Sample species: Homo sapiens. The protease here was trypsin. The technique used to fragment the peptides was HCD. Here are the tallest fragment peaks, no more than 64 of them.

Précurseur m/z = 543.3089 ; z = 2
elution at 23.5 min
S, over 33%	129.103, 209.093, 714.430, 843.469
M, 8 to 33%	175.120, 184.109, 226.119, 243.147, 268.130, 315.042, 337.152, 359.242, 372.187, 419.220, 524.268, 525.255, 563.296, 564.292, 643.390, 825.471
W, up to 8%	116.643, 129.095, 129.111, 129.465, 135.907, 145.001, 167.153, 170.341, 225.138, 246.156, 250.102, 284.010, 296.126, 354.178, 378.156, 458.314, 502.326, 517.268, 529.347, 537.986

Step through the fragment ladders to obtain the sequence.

The precursor sits at m/z 543.3089 with charge 2+, so the neutral mass is 1084.603 Da.

The y-ion series, read from the C-terminus, with a start of 19.018 (water plus a proton):
y1 175.120: +156.102 = R
y2 246.156: +71.036 = A
y3 359.242: +113.086 = L/I
y4 458.314: +99.072 = V
y5 529.347: +71.033 = A
y6 643.390: +114.043 = N
y7 714.430: +71.040 = A
y8 843.469: +129.039 = E
MH+ minus the last y ion: 242.14 = maybe E + L/I, or K + N; order not shown

The b series is read from the N-terminus and starts from a proton (1.007):
b2 243.147: +242.140 = maybe E + L/I, or K + N; order not shown
b3 372.187: +129.040 = E

That gives [gap 242.140]EANAVLAR; these steps do not settle the rest. Leu and Ile weigh the same, so both are written L.

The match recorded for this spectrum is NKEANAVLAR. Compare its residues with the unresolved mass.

Gap 242.140 -> NK (242.138)
Total: 1084.599 Da calculated, 1084.603 Da from the precursor.

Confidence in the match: 0.99
Identified fragments:
ion	m/z
y1	175.12
b2-H2O	225.14
b2-NH3	226.12
b2	243.15
y2	246.16
b3-H2O	354.18
y3	359.24
b3	372.19
y4	458.31
y5	529.35
y6	643.39
y7	714.43
y8-H2O	825.47
y8	843.47